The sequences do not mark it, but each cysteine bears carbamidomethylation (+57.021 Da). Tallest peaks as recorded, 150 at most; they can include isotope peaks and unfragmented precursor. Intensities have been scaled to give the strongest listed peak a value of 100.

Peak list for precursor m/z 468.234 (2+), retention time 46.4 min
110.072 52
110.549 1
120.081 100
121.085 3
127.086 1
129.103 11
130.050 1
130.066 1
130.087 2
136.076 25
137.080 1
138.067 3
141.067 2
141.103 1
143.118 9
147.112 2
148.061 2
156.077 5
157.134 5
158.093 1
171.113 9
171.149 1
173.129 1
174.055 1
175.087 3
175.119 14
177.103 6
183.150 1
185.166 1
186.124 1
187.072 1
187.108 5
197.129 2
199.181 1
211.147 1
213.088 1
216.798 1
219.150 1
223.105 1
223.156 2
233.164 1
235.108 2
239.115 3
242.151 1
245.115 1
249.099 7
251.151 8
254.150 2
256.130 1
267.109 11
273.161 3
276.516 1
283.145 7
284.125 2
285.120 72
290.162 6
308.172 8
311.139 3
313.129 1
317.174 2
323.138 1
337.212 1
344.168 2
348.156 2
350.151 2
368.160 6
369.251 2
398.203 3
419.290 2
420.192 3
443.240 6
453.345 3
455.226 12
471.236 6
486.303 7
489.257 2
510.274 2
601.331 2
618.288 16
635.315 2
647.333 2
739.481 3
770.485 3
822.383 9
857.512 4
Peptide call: LGFYGLHE
P(correct): 99%
Mods: none | Elemental formula: C45H62N10O12 | Calculated monoisotopic mass: 934.4549 Da | Matched intensity: 69% | Bonds covered: 7 of 7 | Source protein: 2-oxoglutarate dehydrogenase complex component E1 (Ogdh, Q60597) | Position in protein: 172-179 | Protein's organism: Mus musculus | Neutral mass: 934.453 Da | Cleavage: one end was not made by the enzyme
Peak assignments: 110.072 is imm H, 120.081 is imm F, 121.085 is imm F isotope, 130.050 is y1-H2O+, 136.076 is imm Y, 137.080 is imm Y isotope, 143.118 is a2+, 148.061 is y1+, 171.113 is b2+, 223.156 is LH-CO internal, 251.151 is LH internal, 267.109 is y2-H2O+, 283.145 is FY-CO internal, 285.120 is y2+, 308.172 is GLH internal, 311.139 is FY internal, 368.160 is GFY internal, 398.203 is y3+, 455.226 is y4+, 471.236 is YGLH internal, 618.288 is y5+, 822.383 is y7+

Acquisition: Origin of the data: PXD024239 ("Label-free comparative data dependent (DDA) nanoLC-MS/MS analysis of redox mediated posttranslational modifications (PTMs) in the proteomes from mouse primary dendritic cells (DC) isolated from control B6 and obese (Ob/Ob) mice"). Species: Mus musculus. Cleavage enzyme: trypsin. Acquisition instrument: Q Exactive HF.